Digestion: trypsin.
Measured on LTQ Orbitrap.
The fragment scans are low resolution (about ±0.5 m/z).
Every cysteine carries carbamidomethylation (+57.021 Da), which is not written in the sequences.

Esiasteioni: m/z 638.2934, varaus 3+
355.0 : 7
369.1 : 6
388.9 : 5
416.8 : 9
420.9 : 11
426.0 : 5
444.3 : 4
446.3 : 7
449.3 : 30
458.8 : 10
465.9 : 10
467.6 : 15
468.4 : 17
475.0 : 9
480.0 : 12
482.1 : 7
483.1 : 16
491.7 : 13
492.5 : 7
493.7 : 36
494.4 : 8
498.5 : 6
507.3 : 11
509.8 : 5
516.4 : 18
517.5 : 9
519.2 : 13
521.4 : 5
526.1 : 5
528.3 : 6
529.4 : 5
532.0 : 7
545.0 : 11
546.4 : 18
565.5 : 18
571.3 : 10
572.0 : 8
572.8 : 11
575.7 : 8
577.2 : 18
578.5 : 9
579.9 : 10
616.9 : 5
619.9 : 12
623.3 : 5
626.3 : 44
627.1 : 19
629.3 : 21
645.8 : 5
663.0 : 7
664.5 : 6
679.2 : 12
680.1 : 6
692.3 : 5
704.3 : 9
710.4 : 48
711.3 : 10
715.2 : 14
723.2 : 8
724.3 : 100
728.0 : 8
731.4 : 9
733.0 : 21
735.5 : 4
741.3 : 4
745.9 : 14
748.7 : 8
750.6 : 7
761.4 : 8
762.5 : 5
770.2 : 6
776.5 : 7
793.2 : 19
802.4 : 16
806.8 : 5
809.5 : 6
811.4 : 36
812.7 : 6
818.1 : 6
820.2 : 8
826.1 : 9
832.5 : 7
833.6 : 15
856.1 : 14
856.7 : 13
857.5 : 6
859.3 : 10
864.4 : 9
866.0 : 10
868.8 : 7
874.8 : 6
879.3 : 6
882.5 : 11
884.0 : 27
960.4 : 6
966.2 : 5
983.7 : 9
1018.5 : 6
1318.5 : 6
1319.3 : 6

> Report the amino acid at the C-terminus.
Residue: lysine (K).

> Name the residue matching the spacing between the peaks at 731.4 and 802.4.
The gap equals 71.0 and corresponds to alanine (A), which has a residue mass of 71.0.

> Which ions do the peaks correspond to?
724.3 -> y6, 811.4 -> y7 +S, 882.5 -> y8 +A, 733.0 -> y15^2, 449.3 -> b4, 731.4 -> b7 +PGQ, 802.4 -> b8 +A, 465.9 -> b10^2 +GA, 516.4 -> b11^2 +T, 745.9 -> b16^2, 884.0 -> b18^2 +LY, 864.4 -> y8-H2O, 704.3 -> b8-H3PO4, 761.4 -> b9-H3PO4, 832.5 -> b10-H3PO4, 416.8 -> b10-H3PO4^2, 507.3 -> b11-H2O^2, 546.4 -> b13-H3PO4^2, 762.5 -> b9-H3PO4 13C

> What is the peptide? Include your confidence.
LS[Phospho]PAPGQAGATASGEDLYK
Confidence: firm

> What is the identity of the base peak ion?
m/z 724.3: y6, the last 6 residues (GEDLYK), charge 1+.

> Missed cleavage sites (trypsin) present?
Count: 0.

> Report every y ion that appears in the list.
y6, y7, y8 and y15.

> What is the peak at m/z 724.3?
The ion observed at m/z 724.3 is y6. It represents the last 6 residues (GEDLYK), charge 1+.